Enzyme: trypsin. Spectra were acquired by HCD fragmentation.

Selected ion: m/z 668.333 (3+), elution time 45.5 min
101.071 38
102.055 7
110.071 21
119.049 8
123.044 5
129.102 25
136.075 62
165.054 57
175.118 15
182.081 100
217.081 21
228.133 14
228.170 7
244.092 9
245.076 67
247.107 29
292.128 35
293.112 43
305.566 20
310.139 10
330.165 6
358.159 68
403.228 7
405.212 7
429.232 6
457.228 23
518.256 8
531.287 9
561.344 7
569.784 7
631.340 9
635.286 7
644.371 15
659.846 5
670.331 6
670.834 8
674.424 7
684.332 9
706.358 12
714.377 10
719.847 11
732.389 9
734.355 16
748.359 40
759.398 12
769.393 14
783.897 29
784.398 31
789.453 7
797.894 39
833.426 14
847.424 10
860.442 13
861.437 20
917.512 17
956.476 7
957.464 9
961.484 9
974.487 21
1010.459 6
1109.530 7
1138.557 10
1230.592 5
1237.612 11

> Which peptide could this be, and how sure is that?
DELVKFEPGQSHAGVVQY (confident)

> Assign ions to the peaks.
182.08  y1
358.16  b3
245.08  b2
136.08  imm. Y
293.11  y2-NH3
748.36  b14++
797.89  b15++
101.07  imm. Q
292.13  y2-H2O
457.23  b4
217.08  a2
110.07  imm. H
861.44  b7
228.13  internal VQ
719.85  b13++
847.42  b16++
714.38  b6-H2O
310.14  y2
732.39  b6
684.33  b12++
102.06  imm. E
405.21  internal KFE
228.17  internal VK
429.23  a4
330.17  a3
1230.59  b11

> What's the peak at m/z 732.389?
That's b6 at m/z 732.389, in other words the first 6 residues (DELVKF), charge 1+.

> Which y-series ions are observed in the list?
y1 and y2.

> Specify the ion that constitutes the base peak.
m/z 182.081 is labelled y1, which refers to the last residue (Y), charge 1+.